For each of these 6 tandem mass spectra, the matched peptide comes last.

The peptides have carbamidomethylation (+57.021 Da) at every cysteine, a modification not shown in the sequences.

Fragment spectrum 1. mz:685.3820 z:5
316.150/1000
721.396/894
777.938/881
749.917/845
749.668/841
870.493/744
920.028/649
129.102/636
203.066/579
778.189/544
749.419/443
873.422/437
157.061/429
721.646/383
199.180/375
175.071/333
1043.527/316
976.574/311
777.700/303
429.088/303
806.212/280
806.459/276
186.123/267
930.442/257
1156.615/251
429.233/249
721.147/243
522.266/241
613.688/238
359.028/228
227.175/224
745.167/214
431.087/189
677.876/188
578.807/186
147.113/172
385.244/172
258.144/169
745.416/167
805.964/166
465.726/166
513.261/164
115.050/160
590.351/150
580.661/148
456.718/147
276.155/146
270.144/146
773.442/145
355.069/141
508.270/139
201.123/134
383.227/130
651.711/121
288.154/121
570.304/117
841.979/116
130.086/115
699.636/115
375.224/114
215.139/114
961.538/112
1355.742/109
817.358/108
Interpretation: SDLLLSGRDWNTLIVGKLSPWIRPDSKVEK, strong, 90%
Elemental formula: C155H252N42O45
Theoretical neutral mass: 3421.8722 Da
Error: +0.4 ppm
Observed mass: 3421.874 Da
Peak annotations:
316.150/1000 (b3)
721.396/894 (y12 2+)
777.938/881 (y13 2+)
749.917/845 (?)
749.668/841 (?)
870.493/744 (y15 2+)
920.028/649 (y16 2+)
129.102/636 (y1-H2O)
203.066/579 (b2)
778.189/544 (?)
749.419/443 (?)
873.422/437 (?)
157.061/429 (?)
721.646/383 (?)
199.180/375 (?)
175.071/333 (a2)
1043.527/316 (?)
976.574/311 (y17 2+)
777.700/303 (?)
429.088/303 (?)
806.212/280 (?)
806.459/276 (?)
186.123/267 (?)
930.442/257 (?)
1156.615/251 (?)
429.233/249 (b4)
721.147/243 (?)
522.266/241 (?)
613.688/238 (y16 3+)
359.028/228 (?)
227.175/224 (?)
745.167/214 (?)
431.087/189 (?)
677.876/188 (y11 2+)
578.807/186 (?)
147.113/172 (y1)
385.244/172 (?)
258.144/169 (y2-H2O)
745.416/167 (?)
805.964/166 (?)
465.726/166 (?)
513.261/164 (?)
115.050/160 (?)
590.351/150 (y5)
580.661/148 (y15 3+)
456.718/147 (?)
276.155/146 (y2)
270.144/146 (?)
773.442/145 (?)
355.069/141 (?)
508.270/139 (?)
201.123/134 (?)
383.227/130 (?)
651.711/121 (?)
288.154/121 (a3)
570.304/117 (?)
841.979/116 (y14 2+)
130.086/115 (y1-NH3)
699.636/115 (?)
375.224/114 (y3)
215.139/114 (?)
961.538/112 (?)
1355.742/109 (?)
817.358/108 (?)

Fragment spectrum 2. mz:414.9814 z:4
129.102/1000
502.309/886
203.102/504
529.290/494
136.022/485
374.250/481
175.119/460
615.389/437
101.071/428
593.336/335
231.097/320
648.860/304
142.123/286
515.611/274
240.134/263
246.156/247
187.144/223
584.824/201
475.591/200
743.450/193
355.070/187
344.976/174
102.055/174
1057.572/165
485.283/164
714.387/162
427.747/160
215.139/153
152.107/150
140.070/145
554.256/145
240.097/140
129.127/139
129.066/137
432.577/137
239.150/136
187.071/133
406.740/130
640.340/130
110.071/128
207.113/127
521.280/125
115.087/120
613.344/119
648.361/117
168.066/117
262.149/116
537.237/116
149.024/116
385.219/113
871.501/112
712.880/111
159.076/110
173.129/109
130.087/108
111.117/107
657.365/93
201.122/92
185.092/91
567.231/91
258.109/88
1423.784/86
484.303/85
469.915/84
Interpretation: LTEQKGEQQIQKAR, very strong, 99%
Elemental formula: C69H121N23O24
Theoretical neutral mass: 1655.8955 Da
Error: +0.6 ppm
Observed mass: 1655.896 Da
Peak annotations:
129.102/1000 (?)
502.309/886 (y4)
203.102/504 (int. TE-CO)
529.290/494 (y9 2+)
136.022/485 (?)
374.250/481 (y3)
175.119/460 (y1)
615.389/437 (y5)
101.071/428 (imm. Q)
593.336/335 (y10 2+)
231.097/320 (int. TE)
648.860/304 (?)
142.123/286 (?)
515.611/274 (?)
240.134/263 (?)
246.156/247 (y2)
187.144/223 (a2)
584.824/201 (y10-NH3 2+)
475.591/200 (?)
743.450/193 (y6)
355.070/187 (?)
344.976/174 (?)
102.055/174 (imm. E)
1057.572/165 (y9)
485.283/164 (y4-NH3)
714.387/162 (?)
427.747/160 (y7-NH3 2+)
215.139/153 (b2)
152.107/150 (?)
140.070/145 (?)
554.256/145 (?)
240.097/140 (int. EQ-H2O)
129.127/139 (?)
129.066/137 (?)
432.577/137 (?)
239.150/136 (?)
187.071/133 (int. GE)
406.740/130 (?)
640.340/130 (?)
110.071/128 (?)
207.113/127 (?)
521.280/125 (?)
115.087/120 (?)
613.344/119 (?)
648.361/117 (y11-H2O 2+)
168.066/117 (?)
262.149/116 (?)
537.237/116 (?)
149.024/116 (?)
385.219/113 (?)
871.501/112 (y7)
712.880/111 (y12-H2O 2+)
159.076/110 (int. GE-CO)
173.129/109 (?)
130.087/108 (?)
111.117/107 (?)
657.365/93 (?)
201.122/92 (?)
185.092/91 (?)
567.231/91 (?)
258.109/88 (int. EQ)
1423.784/86 (?)
484.303/85 (?)
469.915/84 (?)

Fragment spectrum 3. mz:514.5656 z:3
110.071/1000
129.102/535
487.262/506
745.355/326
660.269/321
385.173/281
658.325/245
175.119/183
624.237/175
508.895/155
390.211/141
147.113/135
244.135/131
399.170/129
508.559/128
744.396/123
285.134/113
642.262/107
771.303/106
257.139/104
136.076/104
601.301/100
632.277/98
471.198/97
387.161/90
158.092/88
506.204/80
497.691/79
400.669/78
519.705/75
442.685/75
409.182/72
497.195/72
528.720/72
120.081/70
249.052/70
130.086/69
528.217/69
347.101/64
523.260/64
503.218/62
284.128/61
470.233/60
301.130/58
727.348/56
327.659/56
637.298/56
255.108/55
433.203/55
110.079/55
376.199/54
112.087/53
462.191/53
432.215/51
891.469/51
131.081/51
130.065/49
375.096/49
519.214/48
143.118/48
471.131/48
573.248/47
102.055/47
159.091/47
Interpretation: DRDWSHSGNPGASR, very strong, 99%
Elemental formula: C62H92N24O23
Theoretical neutral mass: 1540.6767 Da
Error: -1.1 ppm
Observed mass: 1540.675 Da
Peak annotations:
110.071/1000 (imm. H)
129.102/535 (?)
487.262/506 (y5)
745.355/326 (y8)
660.269/321 (b5)
385.173/281 (?)
658.325/245 (y7)
175.119/183 (y1)
624.237/175 (?)
508.895/155 (prec-NH3 3+)
390.211/141 (y4)
147.113/135 (?)
244.135/131 (y5 2+)
399.170/129 (b6 2+)
508.559/128 (prec-H2O 3+)
744.396/123 (?)
285.134/113 (?)
642.262/107 (b5-H2O)
771.303/106 (?)
257.139/104 (?)
136.076/104 (?)
601.301/100 (y6)
632.277/98 (a5)
471.198/97 (b8 2+)
387.161/90 (b3)
158.092/88 (y1-NH3)
506.204/80 (?)
497.691/79 (?)
400.669/78 (?)
519.705/75 (b9-NH3 2+)
442.685/75 (b7 2+)
409.182/72 (?)
497.195/72 (?)
528.720/72 (b9 2+ isotope)
120.081/70 (?)
249.052/70 (?)
130.086/69 (?)
528.217/69 (b9 2+)
347.101/64 (?)
523.260/64 (?)
503.218/62 (?)
284.128/61 (?)
470.233/60 (y5-NH3)
301.130/58 (?)
727.348/56 (y8-H2O)
327.659/56 (?)
637.298/56 (?)
255.108/55 (b2-NH3)
433.203/55 (y9-NH3 2+)
110.079/55 (?)
376.199/54 (?)
112.087/53 (imm. R-NH3)
462.191/53 (b8-H2O 2+)
432.215/51 (?)
891.469/51 (?)
131.081/51 (?)
130.065/49 (?)
375.096/49 (?)
519.214/48 (b9-H2O 2+)
143.118/48 (?)
471.131/48 (?)
573.248/47 (b4)
102.055/47 (?)
159.091/47 (imm. W)

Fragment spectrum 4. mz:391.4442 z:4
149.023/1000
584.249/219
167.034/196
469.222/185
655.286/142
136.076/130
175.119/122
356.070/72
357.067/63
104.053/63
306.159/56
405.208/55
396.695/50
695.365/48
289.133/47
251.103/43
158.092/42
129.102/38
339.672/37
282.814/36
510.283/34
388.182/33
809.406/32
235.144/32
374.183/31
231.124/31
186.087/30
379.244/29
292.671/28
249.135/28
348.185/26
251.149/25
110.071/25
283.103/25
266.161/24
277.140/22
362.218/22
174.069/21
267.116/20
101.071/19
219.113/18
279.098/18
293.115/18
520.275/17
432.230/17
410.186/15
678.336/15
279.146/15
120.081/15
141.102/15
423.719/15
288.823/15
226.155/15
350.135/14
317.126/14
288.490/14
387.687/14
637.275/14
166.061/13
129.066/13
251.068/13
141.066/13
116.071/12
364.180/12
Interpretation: KHIMGQNVADYMR, very strong, 99%
Elemental formula: C66H107N21O19S2
Theoretical neutral mass: 1561.7494 Da
Error: -1.1 ppm
Observed mass: 1561.748 Da
Peak annotations:
149.023/1000 (?)
584.249/219 (y4)
167.034/196 (?)
469.222/185 (y3)
655.286/142 (y5)
136.076/130 (imm. Y)
175.119/122 (y1)
356.070/72 (?)
357.067/63 (?)
104.053/63 (imm. M)
306.159/56 (y2)
405.208/55 (b7 2+)
396.695/50 (b7-NH3 2+)
695.365/48 (b6)
289.133/47 (y2-NH3)
251.103/43 (int. DY-CO)
158.092/42 (y1-NH3)
129.102/38 (?)
339.672/37 (b6-NH3 2+)
282.814/36 (?)
510.283/34 (b4)
388.182/33 (?)
809.406/32 (b7)
235.144/32 (?)
374.183/31 (?)
231.124/31 (?)
186.087/30 (int. GQ)
379.244/29 (b3)
292.671/28 (?)
249.135/28 (b2-NH3)
348.185/26 (b6 2+)
251.149/25 (int. HI)
110.071/25 (imm. H)
283.103/25 (?)
266.161/24 (b2)
277.140/22 (?)
362.218/22 (b3-NH3)
174.069/21 (?)
267.116/20 (?)
101.071/19 (imm. Q)
219.113/18 (?)
279.098/18 (int. DY)
293.115/18 (?)
520.275/17 (?)
432.230/17 (?)
410.186/15 (?)
678.336/15 (b6-NH3)
279.146/15 (?)
120.081/15 (?)
141.102/15 (?)
423.719/15 (?)
288.823/15 (?)
226.155/15 (?)
350.135/14 (int. ADY)
317.126/14 (int. MGQ)
288.490/14 (?)
387.687/14 (?)
637.275/14 (y5-H2O)
166.061/13 (?)
129.066/13 (?)
251.068/13 (?)
141.066/13 (?)
116.071/12 (?)
364.180/12 (?)

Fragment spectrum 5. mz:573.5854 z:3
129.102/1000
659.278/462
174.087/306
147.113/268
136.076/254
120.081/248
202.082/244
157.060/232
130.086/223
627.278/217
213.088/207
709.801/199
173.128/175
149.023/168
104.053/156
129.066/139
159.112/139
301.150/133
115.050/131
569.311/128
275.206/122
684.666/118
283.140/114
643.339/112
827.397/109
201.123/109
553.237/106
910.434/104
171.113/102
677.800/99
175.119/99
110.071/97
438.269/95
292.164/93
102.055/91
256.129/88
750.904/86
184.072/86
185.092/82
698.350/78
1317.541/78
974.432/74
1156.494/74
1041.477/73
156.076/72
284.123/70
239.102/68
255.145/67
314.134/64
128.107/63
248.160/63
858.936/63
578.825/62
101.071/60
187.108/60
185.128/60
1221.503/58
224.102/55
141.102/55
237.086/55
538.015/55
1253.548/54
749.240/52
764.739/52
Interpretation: NSVTPDMM[+15.9949]EEMYKK, strong, 95%
Elemental formula: C71H115N17O26S3
Theoretical neutral mass: 1717.7361 Da
Error: -1.0 ppm
Observed mass: 1717.734 Da
Peak annotations:
129.102/1000 (y1-H2O)
659.278/462 (y10 2+)
174.087/306 (a2)
147.113/268 (y1)
136.076/254 (imm. Y)
120.081/248 (?)
202.082/244 (b2)
157.060/232 (?)
130.086/223 (y1-NH3)
627.278/217 (y10-CH4SO 2+)
213.088/207 (?)
709.801/199 (y11 2+)
173.128/175 (?)
149.023/168 (?)
104.053/156 (imm. M)
129.066/139 (?)
159.112/139 (?)
301.150/133 (b3)
115.050/131 (?)
569.311/128 (y4)
275.206/122 (y2)
684.666/118 (?)
283.140/114 (b3-H2O)
643.339/112 (?)
827.397/109 (y6)
201.123/109 (?)
553.237/106 (y8 2+)
910.434/104 (y7-CH4SO)
171.113/102 (?)
677.800/99 (y11-CH4SO 2+)
175.119/99 (?)
110.071/97 (?)
438.269/95 (y3)
292.164/93 (?)
102.055/91 (imm. E)
256.129/88 (?)
750.904/86 (?)
184.072/86 (b2-H2O)
185.092/82 (?)
698.350/78 (y5)
1317.541/78 (y10)
974.432/74 (y7)
1156.494/74 (y9-CH4SO)
1041.477/73 (y8-CH4SO)
156.076/72 (?)
284.123/70 (b3-NH3)
239.102/68 (?)
255.145/67 (?)
314.134/64 (int. TPD)
128.107/63 (?)
248.160/63 (?)
858.936/63 (?)
578.825/62 (?)
101.071/60 (?)
187.108/60 (?)
185.128/60 (?)
1221.503/58 (?)
224.102/55 (?)
141.102/55 (?)
237.086/55 (?)
538.015/55 (?)
1253.548/54 (y10-CH4SO)
749.240/52 (?)
764.739/52 (?)

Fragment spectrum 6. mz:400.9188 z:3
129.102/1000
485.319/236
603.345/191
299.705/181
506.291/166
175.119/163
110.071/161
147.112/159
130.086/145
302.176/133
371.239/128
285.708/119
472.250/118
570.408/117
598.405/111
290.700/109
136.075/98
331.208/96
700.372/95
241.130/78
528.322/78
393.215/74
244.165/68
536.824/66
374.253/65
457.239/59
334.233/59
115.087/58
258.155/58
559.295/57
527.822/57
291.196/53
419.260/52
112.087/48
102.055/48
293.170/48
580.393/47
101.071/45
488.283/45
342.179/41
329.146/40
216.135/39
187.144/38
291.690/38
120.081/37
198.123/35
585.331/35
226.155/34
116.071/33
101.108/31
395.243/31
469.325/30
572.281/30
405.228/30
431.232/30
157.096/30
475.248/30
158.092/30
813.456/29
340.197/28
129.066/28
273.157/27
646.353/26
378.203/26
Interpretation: TRVKLPSGSKK, very strong, 99%
Elemental formula: C52H97N17O15
Theoretical neutral mass: 1199.7350 Da
Error: -0.4 ppm
Observed mass: 1199.735 Da
Peak annotations:
129.102/1000 (y1-H2O)
485.319/236 (b4)
603.345/191 (y6)
299.705/181 (b5 2+)
506.291/166 (y5)
175.119/163 (?)
110.071/161 (?)
147.112/159 (y1)
130.086/145 (y1-NH3)
302.176/133 (y6 2+)
371.239/128 (?)
285.708/119 (?)
472.250/118 (?)
570.408/117 (a5)
598.405/111 (b5)
290.700/109 (b5-H2O 2+)
136.075/98 (?)
331.208/96 (?)
700.372/95 (?)
241.130/78 (b2-NH3)
528.322/78 (?)
393.215/74 (?)
244.165/68 (?)
536.824/66 (?)
374.253/65 (?)
457.239/59 (int. PSGSK)
334.233/59 (?)
115.087/58 (?)
258.155/58 (b2)
559.295/57 (?)
527.822/57 (b10 2+)
291.196/53 (?)
419.260/52 (y4)
112.087/48 (imm. R-NH3)
102.055/48 (?)
293.170/48 (y6-H2O 2+)
580.393/47 (b5-H2O)
101.071/45 (?)
488.283/45 (y5-H2O)
342.179/41 (?)
329.146/40 (int. PSGS)
216.135/39 (?)
187.144/38 (?)
291.690/38 (?)
120.081/37 (?)
198.123/35 (?)
585.331/35 (y6-H2O)
226.155/34 (?)
116.071/33 (?)
101.108/31 (imm. K)
395.243/31 (prec-NH3 3+)
469.325/30 (?)
572.281/30 (?)
405.228/30 (?)
431.232/30 (?)
157.096/30 (?)
475.248/30 (?)
158.092/30 (?)
813.456/29 (?)
340.197/28 (b3-NH3)
129.066/28 (?)
273.157/27 (int. GSK)
646.353/26 (?)
378.203/26 (?)

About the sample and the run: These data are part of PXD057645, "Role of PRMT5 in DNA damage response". Material from Homo sapiens was analysed. For digestion, trypsin was used. Mass spectrometer: Orbitrap Exploris 240. Fragmentation method: HCD.